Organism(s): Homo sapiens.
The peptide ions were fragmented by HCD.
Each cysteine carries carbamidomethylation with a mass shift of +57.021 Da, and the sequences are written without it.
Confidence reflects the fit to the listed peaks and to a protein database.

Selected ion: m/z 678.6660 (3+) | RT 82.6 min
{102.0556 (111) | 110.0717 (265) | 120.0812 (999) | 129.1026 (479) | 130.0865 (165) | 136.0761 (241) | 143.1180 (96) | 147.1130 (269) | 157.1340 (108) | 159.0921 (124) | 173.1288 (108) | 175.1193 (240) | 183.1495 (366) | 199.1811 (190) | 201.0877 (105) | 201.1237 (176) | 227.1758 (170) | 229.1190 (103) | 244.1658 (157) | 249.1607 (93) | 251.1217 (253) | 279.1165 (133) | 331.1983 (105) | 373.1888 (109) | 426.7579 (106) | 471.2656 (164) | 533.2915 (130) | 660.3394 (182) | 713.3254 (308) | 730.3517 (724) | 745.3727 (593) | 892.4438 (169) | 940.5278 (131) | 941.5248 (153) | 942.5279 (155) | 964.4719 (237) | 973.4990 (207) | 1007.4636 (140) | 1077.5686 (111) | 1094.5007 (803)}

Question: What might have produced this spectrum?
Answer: PNGLSFNPISDFPDTTSPK (prob. 99%)

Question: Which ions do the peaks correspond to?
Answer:
Imm-F 120.0812
y10 1094.5007
b7 730.3517
y7 745.3727
y1-H2O 129.1026
b7-NH3 713.3254
y1 147.1130
int(LS) 201.1237
y8 892.4438
y1-NH3 130.0865
y2 244.1658
y9 1007.4636
y5 533.2915
y7 2+ 373.1888
int(LS-CO) 173.1288
y3 331.1983

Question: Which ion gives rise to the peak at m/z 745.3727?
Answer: The ion y7 gives the peak at m/z 745.3727; it corresponds to the last 7 residues (PDTTSPK), charge 1+.

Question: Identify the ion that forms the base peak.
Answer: Ion: Imm-F. m/z: 120.0812. Corresponds to the immonium ion of phenylalanine.

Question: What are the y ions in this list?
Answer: y1, y2, y3, y5, y7, y8, y9 and y10.